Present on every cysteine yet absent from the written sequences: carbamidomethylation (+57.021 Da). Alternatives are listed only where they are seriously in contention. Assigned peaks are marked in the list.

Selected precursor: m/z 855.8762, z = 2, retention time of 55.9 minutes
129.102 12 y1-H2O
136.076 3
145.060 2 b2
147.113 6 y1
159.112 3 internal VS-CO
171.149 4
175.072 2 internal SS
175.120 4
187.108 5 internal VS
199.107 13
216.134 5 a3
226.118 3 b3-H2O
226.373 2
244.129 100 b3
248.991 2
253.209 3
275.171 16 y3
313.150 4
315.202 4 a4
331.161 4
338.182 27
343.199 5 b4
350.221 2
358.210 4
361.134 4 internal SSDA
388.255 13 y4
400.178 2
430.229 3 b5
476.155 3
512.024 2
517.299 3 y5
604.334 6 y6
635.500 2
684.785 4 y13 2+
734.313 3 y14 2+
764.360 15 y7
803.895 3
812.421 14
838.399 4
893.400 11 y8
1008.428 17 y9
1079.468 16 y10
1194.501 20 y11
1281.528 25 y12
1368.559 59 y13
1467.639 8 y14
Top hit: SGVVSSDADECSELGAK
Confidence in the match: high, 99%
Other contenders: none found
PTMs: only the fixed ones | Chemical formula: C67H111N19O31S | Theoretical neutral mass: 1709.7414 Da | Explained intensity: 78% | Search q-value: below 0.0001 | Protein match: Gamma-glutamyltransferase (NEMVEDRAFT_v1g189103, A7SF26) | Neutral mass: 1709.738 Da | Stretches of unproven order: S1-G2, G15-A16

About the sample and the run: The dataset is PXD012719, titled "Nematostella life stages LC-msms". The sample originates from Nematostella vectensis. Digest: trypsin. The measurements used Q Exactive as the mass spectrometer and HCD for fragmentation.